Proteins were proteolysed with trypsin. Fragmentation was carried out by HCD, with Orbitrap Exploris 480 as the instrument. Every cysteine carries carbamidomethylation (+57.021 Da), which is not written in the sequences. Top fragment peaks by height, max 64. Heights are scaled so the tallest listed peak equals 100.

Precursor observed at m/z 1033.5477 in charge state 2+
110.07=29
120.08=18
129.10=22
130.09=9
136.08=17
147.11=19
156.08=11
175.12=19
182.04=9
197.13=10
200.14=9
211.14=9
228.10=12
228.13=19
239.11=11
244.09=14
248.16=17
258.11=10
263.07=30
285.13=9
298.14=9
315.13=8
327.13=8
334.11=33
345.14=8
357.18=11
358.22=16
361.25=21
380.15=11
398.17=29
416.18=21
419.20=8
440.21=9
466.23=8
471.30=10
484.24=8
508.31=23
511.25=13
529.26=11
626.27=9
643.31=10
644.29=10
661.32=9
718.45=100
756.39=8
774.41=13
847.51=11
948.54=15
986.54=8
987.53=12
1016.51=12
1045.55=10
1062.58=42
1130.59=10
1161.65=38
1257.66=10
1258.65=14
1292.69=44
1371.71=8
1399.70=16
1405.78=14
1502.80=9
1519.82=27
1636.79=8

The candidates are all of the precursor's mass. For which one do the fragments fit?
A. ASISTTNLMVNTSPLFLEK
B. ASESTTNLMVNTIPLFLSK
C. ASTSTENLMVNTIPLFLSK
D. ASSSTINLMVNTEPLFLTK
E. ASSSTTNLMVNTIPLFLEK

Best fit: D
Matched b and y ions by option: 1 for A, 1 for B, 1 for C, 14 for D and 1 for E.

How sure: confident
Labelled peaks: 147.11 is y1, 248.16 is y2, 361.25 is y3, 508.31 is y4, 718.45 is y6, 847.51 is y7, 948.54 is y8, 1062.58 is y9, 1161.65 is y10, 1292.69 is y11, 1405.78 is y12, 1519.82 is y13, 661.32 is b7, 774.41 is b8, 129.10 is y1-H2O, 130.09 is y1-NH3, 1045.55 is y9-NH3, 1502.80 is y13-NH3, 228.10 is b3-H2O, 315.13 is b4-H2O, 416.18 is b5-H2O, 529.26 is b6-H2O, 643.31 is b7-H2O, 644.29 is b7-NH3, 756.39 is b8-H2O, 200.14 is int IN-CO, 211.14 is int PL, 228.13 is int IN, 327.13 is int NTE-H2O, 345.14 is int NTE, 120.08 is Imm-F